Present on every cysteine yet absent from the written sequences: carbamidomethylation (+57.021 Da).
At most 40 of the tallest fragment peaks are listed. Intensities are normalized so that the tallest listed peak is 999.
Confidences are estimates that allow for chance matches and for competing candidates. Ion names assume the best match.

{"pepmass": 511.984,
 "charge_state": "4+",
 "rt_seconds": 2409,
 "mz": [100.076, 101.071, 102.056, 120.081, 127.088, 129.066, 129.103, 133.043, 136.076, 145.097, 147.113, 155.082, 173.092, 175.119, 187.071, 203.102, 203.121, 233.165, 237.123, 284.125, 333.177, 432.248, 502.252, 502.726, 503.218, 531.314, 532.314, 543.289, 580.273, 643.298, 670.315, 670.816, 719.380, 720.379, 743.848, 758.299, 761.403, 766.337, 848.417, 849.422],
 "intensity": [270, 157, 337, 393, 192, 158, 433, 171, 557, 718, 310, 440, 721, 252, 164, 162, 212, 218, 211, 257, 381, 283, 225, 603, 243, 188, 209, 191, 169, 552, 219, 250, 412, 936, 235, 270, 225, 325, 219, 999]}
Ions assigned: y1 +R 175.119 | y5 643.298 | y11²⁺ 670.315 | y12²⁺ +F 743.848 | Q immonium 101.071 | F immonium 120.081 | C(cam) immonium 133.043 | y11²⁺+i 670.816
Rank 1: NGQVCFSTQDHKPCNPR 90%
Modifications: only the fixed ones
Calculated mass: 2043.9003 Da
Matched intensity: 17%
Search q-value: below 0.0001
Organism: Homo sapiens
Likely interfering peptide: ATEGMVVADK (2+), giving y1 147.113 | b2 173.092 | y3 333.177 | y4 432.248 | y5 531.314 | y7 719.380 | y8 848.417

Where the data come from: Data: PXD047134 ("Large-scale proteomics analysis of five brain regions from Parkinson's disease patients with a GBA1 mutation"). The sample material stems from Homo sapiens. The sample: material: brain tissue; clinical group: idiopathic Parkinson's disease. Cleaved with trypsin. Instrument = Q Exactive HF; fragmentation = HCD.